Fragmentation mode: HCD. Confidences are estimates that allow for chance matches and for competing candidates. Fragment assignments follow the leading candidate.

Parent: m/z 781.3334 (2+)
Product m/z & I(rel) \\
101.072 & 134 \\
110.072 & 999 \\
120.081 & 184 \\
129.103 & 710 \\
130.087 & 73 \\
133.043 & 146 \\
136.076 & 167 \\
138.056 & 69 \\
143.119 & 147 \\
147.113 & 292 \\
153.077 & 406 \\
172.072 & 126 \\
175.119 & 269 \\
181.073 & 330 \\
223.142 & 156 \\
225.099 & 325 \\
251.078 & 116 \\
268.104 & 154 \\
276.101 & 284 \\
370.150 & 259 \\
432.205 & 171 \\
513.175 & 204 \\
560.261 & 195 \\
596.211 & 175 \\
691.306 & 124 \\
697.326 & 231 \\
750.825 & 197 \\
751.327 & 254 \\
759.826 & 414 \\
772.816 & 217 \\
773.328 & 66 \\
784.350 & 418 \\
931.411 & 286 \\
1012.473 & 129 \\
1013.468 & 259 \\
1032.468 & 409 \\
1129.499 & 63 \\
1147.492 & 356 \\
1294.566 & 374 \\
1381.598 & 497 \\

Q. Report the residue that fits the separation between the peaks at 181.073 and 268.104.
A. Subtraction gives 87.031, which matches the residue mass of serine (S) (87.032).

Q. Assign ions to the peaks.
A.
m/z 276.10: y2 +PC[+57.0215]
m/z 432.21: y3 +R
m/z 560.26: y4 +Q
m/z 697.33: y5 +H
m/z 784.35: y6 +S
m/z 931.41: y7 +F
m/z 1032.47: y8 +T
m/z 1147.49: y9 +D
m/z 1294.57: y10 +F
m/z 1381.60: y11 +S
m/z 691.31: y11++
m/z 181.07: b1 +[+43.0058]-H
m/z 268.10: b2 +S
m/z 1129.50: y9-H2O
m/z 153.08: a1
m/z 772.82: parent-NH3++
m/z 225.10: int SH
m/z 101.07: imm Q
m/z 110.07: imm H
m/z 120.08: imm F
m/z 133.04: imm C(cam)

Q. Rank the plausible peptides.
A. [+43.0058]-HSFDTFSHQRPC[+57.0215]
Match confidence: almost certain
Competing matches: none

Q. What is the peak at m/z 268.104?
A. At m/z 268.104 the ion is b2, which denotes the first 2 residues (HS), charge 1+.

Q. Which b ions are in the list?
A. b1 and b2.